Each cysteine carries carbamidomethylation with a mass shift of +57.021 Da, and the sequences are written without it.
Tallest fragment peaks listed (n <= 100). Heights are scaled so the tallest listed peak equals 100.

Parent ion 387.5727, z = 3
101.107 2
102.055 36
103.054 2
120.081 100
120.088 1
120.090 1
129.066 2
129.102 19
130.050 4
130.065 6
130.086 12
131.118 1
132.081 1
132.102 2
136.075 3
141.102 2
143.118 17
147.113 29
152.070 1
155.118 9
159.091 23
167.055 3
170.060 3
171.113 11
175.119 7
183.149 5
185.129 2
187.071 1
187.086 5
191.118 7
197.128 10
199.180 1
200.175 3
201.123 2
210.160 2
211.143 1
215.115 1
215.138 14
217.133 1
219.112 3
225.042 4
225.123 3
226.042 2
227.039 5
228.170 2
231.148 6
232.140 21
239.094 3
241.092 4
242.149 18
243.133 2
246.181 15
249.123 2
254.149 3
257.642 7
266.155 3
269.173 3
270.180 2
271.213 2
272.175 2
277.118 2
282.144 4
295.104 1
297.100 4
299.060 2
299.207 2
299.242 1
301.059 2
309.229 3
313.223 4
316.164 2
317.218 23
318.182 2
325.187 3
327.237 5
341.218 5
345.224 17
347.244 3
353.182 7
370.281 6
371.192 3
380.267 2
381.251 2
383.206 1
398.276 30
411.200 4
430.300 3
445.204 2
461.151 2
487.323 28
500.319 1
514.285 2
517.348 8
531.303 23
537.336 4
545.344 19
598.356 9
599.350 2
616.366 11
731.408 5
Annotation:
| m/z | ion |
|---|---|
| 147.113 | y1 |
| 246.181 | y2 |
| 317.218 | y3 |
| 430.300 | y4 |
| 487.323 | y5 |
| 616.366 | y6 |
| 228.170 | b2 |
| 327.237 | b3 |
| 398.276 | b4 |
| 545.344 | b5 |
| 731.408 | b7 |
| 129.102 | y1-H2O |
| 130.086 | y1-NH3 |
| 299.207 | y3-H2O |
| 598.356 | y6-H2O |
| 210.160 | b2-H2O |
| 211.143 | b2-NH3 |
| 309.229 | b3-H2O |
| 155.118 | b3-H2O++ |
| 380.267 | b4-H2O |
| 381.251 | b4-NH3 |
| 101.107 | a1 |
| 200.175 | a2 |
| 299.242 | a3 |
| 370.281 | a4 |
| 517.348 | a5 |
| 143.118 | int VA-CO |
| 171.113 | int VA |
| 185.129 | int IA |
| 187.071 | int EG |
| 191.118 | int AF-CO |
| 219.112 | int AF |
| 242.149 | int GIA |
| 249.123 | int FE-CO |
| 270.180 | int VVA |
| 277.118 | int FE |
| 318.182 | int VAF |
| 341.218 | int GIAV |
| 371.192 | int EGIA |
| 102.055 | immonium E |
| 120.081 | immonium F |
Candidate peptides: {"KVVAFEGIAVK": "99%"}
Mods: none
Molecular formula: C55H93N13O14
Calculated mass: 1159.6965 Da
Matched intensity: 64%
Cleavages seen: 9 of 10
Protein: RCC1-like domain-containing protein (AXG93_4080s1070, A0A176VV40)
Location: 165-175
Species: Marchantia polymorpha
Residues the ladder does not order: K1-V2

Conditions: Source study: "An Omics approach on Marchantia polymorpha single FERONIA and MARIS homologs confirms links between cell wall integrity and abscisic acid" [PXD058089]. The sample is from Marchantia polymorpha. Proteins were proteolysed with trypsin. The measurements used Q Exactive Plus as the mass spectrometer and HCD for fragmentation.